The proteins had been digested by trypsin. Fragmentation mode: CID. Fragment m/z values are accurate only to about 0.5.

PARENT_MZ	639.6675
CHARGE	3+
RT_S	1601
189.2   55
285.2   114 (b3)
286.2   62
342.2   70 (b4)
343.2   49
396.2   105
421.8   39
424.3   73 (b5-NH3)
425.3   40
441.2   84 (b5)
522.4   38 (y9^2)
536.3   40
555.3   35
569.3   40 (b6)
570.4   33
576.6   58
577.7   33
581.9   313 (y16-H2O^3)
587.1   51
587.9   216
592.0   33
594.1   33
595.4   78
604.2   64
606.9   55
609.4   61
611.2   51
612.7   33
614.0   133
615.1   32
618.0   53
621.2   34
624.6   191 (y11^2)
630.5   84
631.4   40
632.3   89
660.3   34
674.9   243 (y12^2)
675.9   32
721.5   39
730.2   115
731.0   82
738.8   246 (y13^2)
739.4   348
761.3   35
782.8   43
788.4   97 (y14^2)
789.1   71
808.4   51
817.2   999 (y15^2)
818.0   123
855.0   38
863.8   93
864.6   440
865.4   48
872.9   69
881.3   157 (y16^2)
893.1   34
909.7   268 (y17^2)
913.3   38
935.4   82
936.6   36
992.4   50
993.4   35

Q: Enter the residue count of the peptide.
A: Peptide length = 18 residues.

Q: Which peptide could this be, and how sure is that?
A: VGQGVQTGFNQGQK[Label:13C(6)]EAEK[Label:13C(6)] (confidence 99%)

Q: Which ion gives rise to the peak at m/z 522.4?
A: For m/z 522.4, the assignment is y9^2: the last 9 residues (NQGQKEAEK), charge 2+.

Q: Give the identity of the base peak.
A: The peak at m/z 817.2 belongs to y15^2, i.e. the last 15 residues (GVQTGFNQGQKEAEK), charge 2+.

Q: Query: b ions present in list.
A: b3, b4, b5 and b6.